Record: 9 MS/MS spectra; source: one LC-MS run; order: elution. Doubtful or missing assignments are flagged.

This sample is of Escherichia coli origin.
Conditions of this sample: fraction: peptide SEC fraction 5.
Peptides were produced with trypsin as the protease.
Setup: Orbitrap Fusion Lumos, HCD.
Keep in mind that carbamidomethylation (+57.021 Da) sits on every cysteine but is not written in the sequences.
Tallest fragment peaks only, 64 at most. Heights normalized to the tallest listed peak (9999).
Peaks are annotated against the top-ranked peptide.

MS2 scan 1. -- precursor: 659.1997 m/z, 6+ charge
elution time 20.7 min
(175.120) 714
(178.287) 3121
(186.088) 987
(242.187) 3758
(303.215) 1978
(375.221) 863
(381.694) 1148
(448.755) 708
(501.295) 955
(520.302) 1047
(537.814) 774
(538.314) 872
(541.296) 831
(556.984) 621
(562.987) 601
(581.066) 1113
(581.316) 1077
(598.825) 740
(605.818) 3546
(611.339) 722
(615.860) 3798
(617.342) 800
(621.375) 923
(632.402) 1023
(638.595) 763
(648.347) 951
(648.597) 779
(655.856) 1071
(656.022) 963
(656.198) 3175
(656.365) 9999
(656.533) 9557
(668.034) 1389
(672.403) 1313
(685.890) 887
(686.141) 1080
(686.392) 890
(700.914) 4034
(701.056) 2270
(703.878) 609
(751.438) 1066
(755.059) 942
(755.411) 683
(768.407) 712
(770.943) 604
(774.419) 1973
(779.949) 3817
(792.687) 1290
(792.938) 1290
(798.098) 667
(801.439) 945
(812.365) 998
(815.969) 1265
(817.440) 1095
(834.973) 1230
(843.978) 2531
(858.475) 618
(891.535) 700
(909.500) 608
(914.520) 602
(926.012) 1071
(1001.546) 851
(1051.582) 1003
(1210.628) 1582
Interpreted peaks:
  175.12 y1+ +R
  303.22 y2+ +K
  537.81 y9++
  615.86 y11++ +GV
  672.40 y12++ +L
  700.91 y13++ +G
  751.44 y14++ +T
  501.30 y14+++
  779.95 y15++ +G
  520.30 y15+++
  843.98 y17++ +GA
  562.99 y17+++
  617.34 y18+++ +Y
  621.38 b5+
  375.22 b6++ +Q
  448.76 b7++ +F
  541.30 b10++ +GGA
  1210.63 b11+ +E
  605.82 b11++
  703.88 b13++ +PV
  768.41 b14++ +E
  1001.55 b19++
  668.03 b19+++
  701.06 b20+++ +V
  755.41 b21+++ +Y
  774.42 b22+++ +G
  798.10 b23+++ +A
  770.94 y15-H2O++
  834.97 y17-H2O++
  656.20 precursor-H2O^6
  656.37 precursor-NH3^6
  186.09 GGA internal
  538.31 y9++ isotope
  656.53 precursor-NH3^6 isotope
Match: KEHLIQFGGAEPVEGKPIAVYGAGTGLGVAHLVHVDKR (prob. 99%)
Source protein: Glucokinase (glk, P0A6V9) | Species: Escherichia coli | Neutral mass: 3949.155 Da | Residues the ladder does not order: K1-I5, G8-A10, P12-V13, G15-A19, G28-V29, A30-D36

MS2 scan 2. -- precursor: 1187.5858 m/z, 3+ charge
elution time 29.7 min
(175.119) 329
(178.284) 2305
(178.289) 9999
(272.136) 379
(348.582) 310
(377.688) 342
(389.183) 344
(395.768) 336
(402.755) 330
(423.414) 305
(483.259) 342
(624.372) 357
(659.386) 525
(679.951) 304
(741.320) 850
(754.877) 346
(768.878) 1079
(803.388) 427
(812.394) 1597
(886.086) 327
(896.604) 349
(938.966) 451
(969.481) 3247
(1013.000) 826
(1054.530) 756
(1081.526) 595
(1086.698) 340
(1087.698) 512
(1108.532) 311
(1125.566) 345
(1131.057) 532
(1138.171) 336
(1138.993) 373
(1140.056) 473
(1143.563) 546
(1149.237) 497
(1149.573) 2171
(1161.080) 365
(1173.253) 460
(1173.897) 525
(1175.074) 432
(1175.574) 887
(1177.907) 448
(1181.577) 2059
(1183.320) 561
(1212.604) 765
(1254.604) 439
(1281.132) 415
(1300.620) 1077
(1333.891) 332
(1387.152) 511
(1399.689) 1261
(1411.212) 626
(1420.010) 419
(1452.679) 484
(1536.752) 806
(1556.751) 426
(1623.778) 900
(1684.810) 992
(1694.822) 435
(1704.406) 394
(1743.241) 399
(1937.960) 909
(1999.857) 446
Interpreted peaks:
  175.12 y1+ +R
  659.39 y6+
  1054.53 y9+ +HEE
  1125.57 y10+ +A
  1212.60 y11+ +S
  1556.75 y14+ +CLA
  1684.81 y16+ +GA
  1937.96 y19+ +PGV
  969.48 y19++
  1013.00 y20++ +S
  1081.53 y21++ +H
  1131.06 y22++ +V
  1149.24 y32+++
  272.14 b2+ +DR
  741.32 b6+
  1300.62 b11+
  1399.69 b12+ +V
  1536.75 b13+ +H
  768.88 b13++
  1623.78 b14+ +S
  812.39 b14++
  938.97 b17++ +PGV
  1175.07 b22++
  1387.15 b26++
  1108.53 y10-NH3+
  803.39 b14-H2O++
  1181.58 precursor-H2O+++
  1175.57 b22++ isotope
Match: DRPEQDFLGIEVHSPGVGACLASAHEEGLSNLR (prob. 90%)
Source protein: tRNA (guanine-N(7)-)-methyltransferase (trmB, P0A8I6) | Species: Escherichia coli | Neutral mass: 3559.736 Da | Residues the ladder does not order: P3-D6, F7-E11, P15-V17, G18-A19, C20-A22, H25-E26, G28-L32

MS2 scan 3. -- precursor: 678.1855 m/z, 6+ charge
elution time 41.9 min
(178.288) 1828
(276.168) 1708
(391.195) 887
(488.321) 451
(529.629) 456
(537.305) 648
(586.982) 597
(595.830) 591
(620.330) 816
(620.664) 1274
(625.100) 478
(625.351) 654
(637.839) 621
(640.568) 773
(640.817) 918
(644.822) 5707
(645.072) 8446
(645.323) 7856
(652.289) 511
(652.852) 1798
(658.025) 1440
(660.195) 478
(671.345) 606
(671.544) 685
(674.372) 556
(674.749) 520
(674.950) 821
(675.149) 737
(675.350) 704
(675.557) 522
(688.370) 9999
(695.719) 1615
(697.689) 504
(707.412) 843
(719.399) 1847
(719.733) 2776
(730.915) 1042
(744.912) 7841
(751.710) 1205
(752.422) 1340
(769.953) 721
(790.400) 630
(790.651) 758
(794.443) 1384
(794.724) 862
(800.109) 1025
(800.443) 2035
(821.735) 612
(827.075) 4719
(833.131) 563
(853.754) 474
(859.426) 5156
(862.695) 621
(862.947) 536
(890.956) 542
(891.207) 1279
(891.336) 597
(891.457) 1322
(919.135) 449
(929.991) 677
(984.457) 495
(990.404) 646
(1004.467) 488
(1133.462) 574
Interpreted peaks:
  276.17 y2+ +TR
  391.20 y3+ +D
  1004.47 y8+
  751.71 y18+++
  794.72 y19+++ +E
  827.08 y20+++ +P
  859.43 y21+++ +P
  595.83 b9++
  652.85 b10++ +N
  688.37 b11++ +A
  744.91 b12++ +L
  675.35 precursor-NH3^6
Match: LLWLNHHYINALPPEYVATHLQWHIEQENIDTR (prob. 90%)
Source protein: Glutamate--tRNA ligase (gltX, Q8XBN2) | Species: Escherichia coli | Neutral mass: 4063.069 Da | Residues the ladder does not order: L1-I9, Y16-I25, E26-I30, T32-R33

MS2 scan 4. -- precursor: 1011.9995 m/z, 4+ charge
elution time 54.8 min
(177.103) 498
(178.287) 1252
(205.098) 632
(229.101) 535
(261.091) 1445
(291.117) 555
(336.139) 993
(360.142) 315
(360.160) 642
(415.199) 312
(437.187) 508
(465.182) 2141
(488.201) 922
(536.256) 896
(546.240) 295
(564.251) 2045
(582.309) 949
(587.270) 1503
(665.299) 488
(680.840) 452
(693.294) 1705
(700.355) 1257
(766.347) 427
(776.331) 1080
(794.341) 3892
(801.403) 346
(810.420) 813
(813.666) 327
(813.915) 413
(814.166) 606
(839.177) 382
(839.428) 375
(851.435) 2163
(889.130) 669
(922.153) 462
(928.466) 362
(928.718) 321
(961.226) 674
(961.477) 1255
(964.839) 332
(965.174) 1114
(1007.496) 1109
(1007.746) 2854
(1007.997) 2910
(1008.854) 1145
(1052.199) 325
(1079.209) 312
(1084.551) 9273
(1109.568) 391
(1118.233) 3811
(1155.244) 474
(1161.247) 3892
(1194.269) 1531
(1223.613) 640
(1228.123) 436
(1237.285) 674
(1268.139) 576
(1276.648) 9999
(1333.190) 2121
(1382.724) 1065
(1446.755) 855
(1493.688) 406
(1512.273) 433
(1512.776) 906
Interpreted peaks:
  582.31 y4+
  810.42 y6+ +LD
  1109.57 y9+ +ALD
  1223.61 y10+ +N
  680.84 y11++ +H
  1228.12 y22++
  1276.65 y23++ +P
  851.44 y23+++
  1333.19 y24++ +I
  889.13 y24+++
  1382.72 y25++ +V
  922.15 y25+++
  1446.76 y26++ +Q
  964.84 y26+++
  1512.27 y27++ +M
  1052.20 y28+++ +M
  1084.55 y29+++ +P
  1118.23 y30+++ +T
  1161.25 y31+++ +E
  1194.27 y32+++ +V
  1237.29 y33+++ +E
  205.10 b2+ +GF
  336.14 b3+ +M
  465.18 b4+ +E
  564.25 b5+ +V
  693.29 b6+ +E
  794.34 b7+ +T
  1493.69 b13+
  1268.14 y23-NH3++
  546.24 b5-H2O+
  776.33 b7-H2O+
  177.10 a2+
  437.19 a4+
  536.26 a5+
  665.30 a6+
  766.35 a7+
  1007.50 precursor-H2O++++
  1007.75 precursor-NH3++++
  229.10 PM internal
  261.09 ME internal
  360.14 PMM internal
  360.16 MEV internal
  488.20 PMMQ internal
  587.27 PMMQV internal
  700.36 PMMQVI internal
  965.17 y26+++ isotope
  1008.00 precursor-NH3++++ isotope
  1512.78 y27++ isotope
Match: GFMEVETPMMQVIPGGASARPFITHHNALDLDMYLR (prob. 99%)
Source protein: Lysine--tRNA ligase, heat inducible (lysU, P0A8N6) | Species: Escherichia coli | Neutral mass: 4043.969 Da | Residues the ladder does not order: G1-F2, G15-H25, A28-D30, L31-D32, M33-R36

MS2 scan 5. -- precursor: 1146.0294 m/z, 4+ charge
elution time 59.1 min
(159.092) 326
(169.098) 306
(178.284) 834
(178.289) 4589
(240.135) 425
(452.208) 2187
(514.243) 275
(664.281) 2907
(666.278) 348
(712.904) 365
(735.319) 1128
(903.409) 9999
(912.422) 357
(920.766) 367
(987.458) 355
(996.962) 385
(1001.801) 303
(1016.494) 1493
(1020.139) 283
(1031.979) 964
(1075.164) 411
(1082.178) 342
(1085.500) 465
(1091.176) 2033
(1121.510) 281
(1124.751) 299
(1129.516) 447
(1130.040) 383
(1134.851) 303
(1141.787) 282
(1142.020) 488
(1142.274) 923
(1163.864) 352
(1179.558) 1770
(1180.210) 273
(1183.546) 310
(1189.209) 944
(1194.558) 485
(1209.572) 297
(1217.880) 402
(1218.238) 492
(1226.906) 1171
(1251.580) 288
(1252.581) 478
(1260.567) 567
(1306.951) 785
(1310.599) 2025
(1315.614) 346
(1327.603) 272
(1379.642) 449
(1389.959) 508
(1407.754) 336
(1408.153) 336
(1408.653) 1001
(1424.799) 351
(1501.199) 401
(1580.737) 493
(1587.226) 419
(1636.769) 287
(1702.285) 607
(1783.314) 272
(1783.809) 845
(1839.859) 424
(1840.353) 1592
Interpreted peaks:
  664.28 y5+
  735.32 y6+ +A
  903.41 y8+ +PA
  452.21 y8++
  1016.49 y9+ +I
  1179.56 y10+ +Y
  1310.60 y11+ +M
  1580.74 y14+ +GNV
  912.42 y16++ +GW
  1085.50 y38++++
  1031.98 b18++
  1130.04 b20++ +PV
  1194.56 b21++ +E
  1251.58 b22++ +N
  1315.61 b23++ +Q
  1379.64 b24++ +Q
  1408.15 b25++ +G
  1501.20 b26++ +W
  1020.14 b27+++ +G
  1091.18 b29+++ +NV
  1134.85 b30+++ +M
  1783.31 b31++ +Y
  1189.21 b31+++
  1839.86 b32++ +I
  1226.91 b32+++
  987.46 b17-H2O++
  169.10 AP internal
  240.14 PAA internal
  159.09 imm W
  1408.65 b25++ isotope
  1783.81 b31++ isotope
  1840.35 b32++ isotope
Match: LEAGDSVWWHCDVIHSVAPVENQQGWGNVMYIPAAPMCEK (prob. 90%)
Source protein: Uncharacterized protein YbiU (ybiU, P75791) | Species: Escherichia coli | Neutral mass: 4580.088 Da | Residues the ladder does not order: L1-E2, A3-A18, P19-V20, N28-V29, P33-A34, P36-K40

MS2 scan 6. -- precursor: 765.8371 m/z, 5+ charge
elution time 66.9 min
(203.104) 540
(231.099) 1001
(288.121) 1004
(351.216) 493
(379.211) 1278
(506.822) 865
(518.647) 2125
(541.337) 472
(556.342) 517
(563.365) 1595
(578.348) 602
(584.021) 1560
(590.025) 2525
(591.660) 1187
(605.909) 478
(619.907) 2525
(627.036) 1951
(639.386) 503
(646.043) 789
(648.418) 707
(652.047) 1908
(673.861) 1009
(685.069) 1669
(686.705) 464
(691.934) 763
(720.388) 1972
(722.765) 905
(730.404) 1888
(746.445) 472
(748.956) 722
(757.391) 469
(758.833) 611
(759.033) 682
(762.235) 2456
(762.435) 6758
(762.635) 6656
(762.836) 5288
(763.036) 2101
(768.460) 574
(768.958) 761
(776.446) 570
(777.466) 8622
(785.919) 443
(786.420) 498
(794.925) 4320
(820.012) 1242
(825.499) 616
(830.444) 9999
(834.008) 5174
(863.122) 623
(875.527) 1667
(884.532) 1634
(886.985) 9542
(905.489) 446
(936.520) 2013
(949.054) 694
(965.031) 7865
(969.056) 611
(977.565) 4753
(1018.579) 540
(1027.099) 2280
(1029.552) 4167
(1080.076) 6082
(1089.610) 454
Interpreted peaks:
  639.39 y5+
  776.45 y6+ +H
  905.49 y7+ +E
  1018.58 y8+ +L
  1089.61 y9+ +A
  673.86 y11++ +EQ
  730.40 y12++ +I
  794.93 y13++ +E
  830.44 y14++ +A
  886.99 y15++ +L
  591.66 y15+++
  936.52 y16++ +V
  965.03 y17++ +G
  1029.55 y18++ +E
  686.71 y18+++
  1080.08 y19++ +T
  720.39 y19+++
  863.12 y24+++
  379.21 b4+
  506.82 b10++
  563.37 b11++ +L
  619.91 b12++ +L
  648.42 b13++ +G
  691.93 b14++ +S
  748.96 b15++ +N
  777.47 b16++ +G
  518.65 b16+++
  834.01 b17++ +L
  556.34 b17+++
  884.53 b18++ +T
  590.03 b18+++
  949.05 b19++ +E
  977.57 b20++ +G
  652.05 b20+++
  1027.10 b21++ +V
  685.07 b21+++
  722.77 b22+++ +L
  746.45 b23+++ +A
  785.92 y13-H2O++
  768.46 b16-H2O++
  768.96 b16-NH3++
  825.50 b17-NH3++
  875.53 b18-H2O++
  969.06 b20-NH3++
  351.22 a4+
  762.24 precursor-H2O^5
  762.44 precursor-NH3^5
  203.10 TE-CO internal
  231.10 TE internal
  288.12 TEG internal
  762.64 precursor-NH3^5 isotope
  762.84 precursor-NH3^5 2nd isotope
  763.04 precursor-NH3^5 3rd isotope
  786.42 y13-H2O++ isotope
Match: GLAHPLKPVVLLGSNGLTEGVLAEIEQALEHHELIK (prob. 99%)
Source protein: RNA-binding protein YhbY (yhbY, P0AGK6) | Species: Escherichia coli | Neutral mass: 3824.149 Da | Residues the ladder does not order: G1-H4, P5-V10, E26-Q27, H32-K36

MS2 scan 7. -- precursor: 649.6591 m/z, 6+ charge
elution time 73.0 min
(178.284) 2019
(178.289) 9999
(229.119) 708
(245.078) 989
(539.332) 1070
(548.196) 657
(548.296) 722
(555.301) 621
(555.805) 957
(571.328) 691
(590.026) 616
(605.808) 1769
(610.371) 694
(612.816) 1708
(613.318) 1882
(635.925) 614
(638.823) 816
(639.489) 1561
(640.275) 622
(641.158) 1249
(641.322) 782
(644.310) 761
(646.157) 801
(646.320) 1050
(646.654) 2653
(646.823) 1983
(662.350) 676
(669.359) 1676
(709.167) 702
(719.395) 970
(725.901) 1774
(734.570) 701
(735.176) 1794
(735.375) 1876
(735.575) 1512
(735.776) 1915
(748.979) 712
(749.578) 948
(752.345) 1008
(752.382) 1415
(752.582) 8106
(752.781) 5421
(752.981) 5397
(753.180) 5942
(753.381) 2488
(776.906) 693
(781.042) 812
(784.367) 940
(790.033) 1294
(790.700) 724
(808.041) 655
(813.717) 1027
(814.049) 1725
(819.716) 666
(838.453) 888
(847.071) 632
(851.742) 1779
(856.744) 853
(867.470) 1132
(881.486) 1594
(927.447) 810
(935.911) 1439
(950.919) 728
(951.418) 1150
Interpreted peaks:
  539.33 y5+
  610.37 y6+ +A
  867.47 y8+ +EQ
  548.30 y10++ +EV
  605.81 y11++ +D
  662.35 y12++ +L
  819.72 b21+++
  646.65 precursor-H2O^6
  646.82 precursor-H2O^6 isotope
Match: M(ox)SM(ox)GHEVVGHWFNEEVKENLALLDEVEQAAHALK (prob. 60%)
Neutral mass: 3891.911 Da

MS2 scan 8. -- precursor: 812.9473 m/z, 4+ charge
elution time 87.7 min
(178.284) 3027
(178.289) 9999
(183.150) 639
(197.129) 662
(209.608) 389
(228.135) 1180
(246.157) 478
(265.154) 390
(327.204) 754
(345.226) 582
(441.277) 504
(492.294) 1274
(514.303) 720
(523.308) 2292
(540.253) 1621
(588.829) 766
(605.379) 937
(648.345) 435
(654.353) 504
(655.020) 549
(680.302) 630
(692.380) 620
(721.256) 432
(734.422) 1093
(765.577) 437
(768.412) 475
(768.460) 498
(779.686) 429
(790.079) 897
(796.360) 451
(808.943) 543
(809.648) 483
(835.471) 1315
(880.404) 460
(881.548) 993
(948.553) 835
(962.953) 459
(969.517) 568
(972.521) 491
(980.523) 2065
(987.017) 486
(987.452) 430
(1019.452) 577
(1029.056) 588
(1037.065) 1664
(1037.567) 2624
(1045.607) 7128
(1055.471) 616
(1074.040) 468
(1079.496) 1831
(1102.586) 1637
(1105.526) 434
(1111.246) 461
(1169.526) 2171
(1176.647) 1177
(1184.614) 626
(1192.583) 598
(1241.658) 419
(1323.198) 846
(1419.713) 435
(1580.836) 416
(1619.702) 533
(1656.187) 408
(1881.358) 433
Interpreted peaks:
  246.16 y2+ +AR
  345.23 y3+ +V
  492.29 y4+ +F
  605.38 y5+ +L
  734.42 y6+ +E
  835.47 y7+ +T
  948.55 y8+ +L
  1045.61 y9+ +P
  523.31 y9++
  1176.65 y10+ +M
  588.83 y10++
  1184.61 y20++
  790.08 y20+++
  228.14 b2+ +LN
  327.20 b3+ +V
  768.46 b7+
  881.55 b8+ +L
  980.52 b17++
  1037.07 b18++ +I
  1102.59 b19++ +M
  514.30 y9-H2O++
  1037.57 b18++ isotope
Match: LNVLTLNLPPLRDCPQDIMPLTELFVAR (prob. 99%)
Source protein: HTH-type transcriptional regulatory protein TyrR (tyrR, P07604) | Species: Escherichia coli | Neutral mass: 3247.760 Da | Residues the ladder does not order: L1-N2, L4-N7, P9-D17, A27-R28

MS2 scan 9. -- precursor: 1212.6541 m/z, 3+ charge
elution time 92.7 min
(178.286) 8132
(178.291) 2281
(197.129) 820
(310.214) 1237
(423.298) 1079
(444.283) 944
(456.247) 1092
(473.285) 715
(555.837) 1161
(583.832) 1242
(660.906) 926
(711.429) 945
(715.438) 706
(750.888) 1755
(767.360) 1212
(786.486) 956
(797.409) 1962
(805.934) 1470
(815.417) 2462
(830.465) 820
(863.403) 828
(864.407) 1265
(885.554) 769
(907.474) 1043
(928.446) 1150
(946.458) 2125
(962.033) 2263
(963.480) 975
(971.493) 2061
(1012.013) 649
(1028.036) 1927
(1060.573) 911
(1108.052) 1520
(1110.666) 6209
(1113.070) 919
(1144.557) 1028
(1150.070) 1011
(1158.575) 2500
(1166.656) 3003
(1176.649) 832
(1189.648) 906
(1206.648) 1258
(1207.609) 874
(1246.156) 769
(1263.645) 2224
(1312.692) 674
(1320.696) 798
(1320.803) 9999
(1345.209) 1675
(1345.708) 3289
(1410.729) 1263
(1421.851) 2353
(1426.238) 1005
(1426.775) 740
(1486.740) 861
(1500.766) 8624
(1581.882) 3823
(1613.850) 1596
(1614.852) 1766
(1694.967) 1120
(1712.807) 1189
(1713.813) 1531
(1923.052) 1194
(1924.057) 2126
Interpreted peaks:
  473.29 y4+
  786.49 y7+ +SLL
  885.55 y8+ +V
  1110.67 y11+ +PGA
  555.84 y11++
  1320.80 y13+ +PL
  660.91 y13++
  1421.85 y14+ +T
  711.43 y14++
  1581.88 y15+ +C
  1694.97 y16+ +I
  456.25 b4+
  1312.69 b12+
  805.93 b15++ +INA
  971.49 b18++ +MAE
  1028.04 b19++ +I
  1108.05 b20++ +C
  1158.58 b21++ +T
  1263.65 b23++ +PL
  1150.07 b21-NH3++
  1206.65 precursor-H2O+++
Match: LNVEPGKLNEAFINAMAEICTPLPGAVSLLNAIR (prob. 90%)
Source protein: Pyrimidine 5'-nucleotidase YjjG (yjjG, P0A8Y2) | Species: Escherichia coli | Neutral mass: 3634.940 Da | Residues the ladder does not order: L1-E4, P5-F12, I13-A15, M16-E18, P22-L23, P24-A26, S28-L30, N31-R34